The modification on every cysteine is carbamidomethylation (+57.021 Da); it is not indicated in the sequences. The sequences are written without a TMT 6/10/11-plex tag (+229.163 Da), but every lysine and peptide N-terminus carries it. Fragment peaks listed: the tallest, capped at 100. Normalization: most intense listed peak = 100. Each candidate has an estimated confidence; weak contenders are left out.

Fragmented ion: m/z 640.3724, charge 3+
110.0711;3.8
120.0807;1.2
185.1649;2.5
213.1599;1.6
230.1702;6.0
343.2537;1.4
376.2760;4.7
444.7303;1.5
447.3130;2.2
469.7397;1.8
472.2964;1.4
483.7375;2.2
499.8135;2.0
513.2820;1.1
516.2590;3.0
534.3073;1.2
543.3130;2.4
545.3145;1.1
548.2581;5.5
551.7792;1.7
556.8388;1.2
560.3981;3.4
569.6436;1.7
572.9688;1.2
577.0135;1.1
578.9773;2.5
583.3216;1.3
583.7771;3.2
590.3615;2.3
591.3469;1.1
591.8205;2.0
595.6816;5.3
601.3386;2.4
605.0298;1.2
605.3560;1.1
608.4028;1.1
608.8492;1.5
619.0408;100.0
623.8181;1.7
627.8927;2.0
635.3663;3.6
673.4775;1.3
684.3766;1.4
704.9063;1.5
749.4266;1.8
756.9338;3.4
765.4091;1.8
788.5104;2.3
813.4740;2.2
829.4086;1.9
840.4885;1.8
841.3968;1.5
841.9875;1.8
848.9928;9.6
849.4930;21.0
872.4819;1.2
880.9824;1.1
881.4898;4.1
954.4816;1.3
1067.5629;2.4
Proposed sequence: LEEM(ox)LNRDILAK (90%)
Modifications: oxidation on M4; Error: -0.5 ppm; Bonds covered: 8 of 11; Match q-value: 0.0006; Protein: Serpin domain-containing protein (SERPINA4, A0ABI7Y024); Location: 354-365; Species: Felis catus; Observed mass: 1918.095 Da; Residues the ladder does not order: M4-R7
Peaks accounted for:
376.2760	y1
447.3130	y2
560.3981	y3
673.4775	y4
788.5104	y5
343.2537	b1
472.2964	b2
601.3386	b3
623.8181	b8^2
684.3766	b4-CH4SO
619.0408	prec-CH4SO^3
230.1702	cleaved tag

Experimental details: Source organism: Felis catus. Experimental condition: material: kidney medulla. Cleavage enzyme: trypsin. Source instrument: Orbitrap Fusion Lumos.